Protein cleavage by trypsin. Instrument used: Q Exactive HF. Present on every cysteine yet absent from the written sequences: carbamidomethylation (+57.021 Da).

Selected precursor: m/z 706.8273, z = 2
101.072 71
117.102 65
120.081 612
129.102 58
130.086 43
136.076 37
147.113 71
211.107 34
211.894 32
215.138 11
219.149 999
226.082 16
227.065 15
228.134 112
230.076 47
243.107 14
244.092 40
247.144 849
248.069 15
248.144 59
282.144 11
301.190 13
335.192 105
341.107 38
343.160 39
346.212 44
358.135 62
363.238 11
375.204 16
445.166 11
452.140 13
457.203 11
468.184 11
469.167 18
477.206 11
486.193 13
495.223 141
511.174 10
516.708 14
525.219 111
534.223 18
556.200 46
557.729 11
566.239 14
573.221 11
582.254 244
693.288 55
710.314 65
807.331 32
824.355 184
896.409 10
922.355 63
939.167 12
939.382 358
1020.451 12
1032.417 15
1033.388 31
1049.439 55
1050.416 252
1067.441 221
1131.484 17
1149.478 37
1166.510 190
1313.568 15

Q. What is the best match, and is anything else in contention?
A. VFVQDNQSCSTK
Confidence: very high

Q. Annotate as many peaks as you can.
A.
* 219.149 = a2
* 247.144 = b2
* 120.081 = Imm-F
* 939.382 = y8
* 1050.416 = y9-NH3
* 582.254 = y5
* 1067.441 = y9
* 1166.510 = y10
* 824.355 = y7
* 495.223 = y4
* 228.134 = internal-VQ
* 525.219 = y9-H2O²⁺
* 335.192 = y3
* 101.072 = Imm-Q
* 147.113 = y1
* 710.314 = y6
* 922.355 = y8-NH3
* 358.135 = internal-QDN
* 129.102 = y1-H2O
* 693.288 = y6-NH3
* 1049.439 = y9-H2O
* 230.076 = internal-DN
* 346.212 = b3
* 130.086 = y1-NH3
* 244.092 = internal-QD
* 343.160 = internal-VQD
* 1149.478 = y10-NH3
* 807.331 = y7-NH3
* 534.223 = y9²⁺
* 375.204 = internal-FVQ
* 1313.568 = y11
* 248.069 = internal-SC
* 243.107 = internal-NQ
* 486.193 = internal-QDNQ
* 445.166 = internal-DNQS
* 457.203 = internal-VQDN

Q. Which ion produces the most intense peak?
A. The peak at m/z 219.149 is assigned to a2, which represents the first 2 residues (VF), charge 1+, minus CO.

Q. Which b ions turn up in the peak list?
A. b2 and b3.